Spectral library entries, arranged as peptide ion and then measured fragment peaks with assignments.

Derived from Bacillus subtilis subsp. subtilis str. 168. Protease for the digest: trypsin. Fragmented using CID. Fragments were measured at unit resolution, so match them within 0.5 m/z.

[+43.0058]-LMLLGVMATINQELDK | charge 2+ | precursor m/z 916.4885
401.10 : 27 [b3]
504.34 : 20 [y4]
514.36 : 19 [b4]
571.39 : 30 [b5]
632.47 : 10 [y5]
669.87 : 23
670.58 : 62 [b6]
729.41 : 13 [y6-NH3]
746.39 : 100 [y6]
762.66 : 14
801.35 : 34 [b7]
829.49 : 10
838.17 : 8
838.83 : 10 [y15++]
841.94 : 10
844.75 : 11
855.26 : 12
858.52 : 12
859.69 : 34 [y7]
868.70 : 10
872.54 : 25 [b8]
873.60 : 12 [b8 M+1]
880.71 : 11
885.81 : 11
889.42 : 8
894.71 : 17
895.62 : 26
896.64 : 8
898.65 : 20
901.89 : 9
930.84 : 9
943.77 : 9
955.05 : 16
955.69 : 8 [b9-H2O]
959.93 : 38
960.66 : 54 [y8]
1009.37 : 12
1013.71 : 15
1017.12 : 9
1031.63 : 62 [y9]
1044.97 : 34
1059.98 : 9
1065.19 : 12
1067.82 : 15
1068.69 : 100 [b10-H2O]
1082.13 : 9
1088.81 : 15
1104.02 : 11
1115.48 : 12
1137.14 : 31
1137.94 : 19
1138.73 : 11
1144.70 : 24 [y10-H2O]
1146.64 : 9
1162.73 : 60 [y10]
1201.51 : 11
1202.24 : 10
1261.96 : 13 [y11]
1266.74 : 56
1267.68 : 12
1300.76 : 9 [y12-H2O or a12]
1318.90 : 31 [y12]
1328.78 : 21 [b12]
1457.81 : 12 [b13]
Reliability: probable, 90%

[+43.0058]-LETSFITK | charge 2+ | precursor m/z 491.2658
157.11 : 4 [b1]
187.15 : 2
216.59 : 1
243.22 : 2
248.16 : 3 [y2]
286.07 : 5 [b2]
295.21 : 1
319.25 : 4
344.28 : 1
360.29 : 2
361.31 : 1
367.21 : 3
378.17 : 1
387.25 : 5 [b3]
390.80 : 1
395.32 : 2
403.47 : 1
404.72 : 5
413.55 : 2
414.22 : 2
429.51 : 2
432.29 : 11
433.53 : 1
447.04 : 2
456.08 : 2
460.74 : 11
461.99 : 5
463.22 : 2
468.08 : 2
469.81 : 53
473.12 : 5
473.97 : 11 [b4]
476.75 : 2
479.31 : 4
480.62 : 2
482.27 : 100 [p-H2O++]
508.35 : 5 [y4]
511.92 : 3
513.38 : 2
521.38 : 2
530.29 : 9
531.13 : 4
532.39 : 2
545.50 : 2
578.34 : 1
586.85 : 4
595.44 : 8 [y5]
626.59 : 1
629.15 : 4
646.45 : 7
665.61 : 1
678.46 : 1
679.43 : 2
696.41 : 23 [y6]
734.39 : 4 [b6]
775.57 : 1
807.50 : 3
808.55 : 2
824.77 : 2
825.52 : 22 [y7]
826.44 : 2 [y7 M+1]
835.29 : 5 [b7]
836.68 : 4
923.56 : 6
Reliability: probable, 90%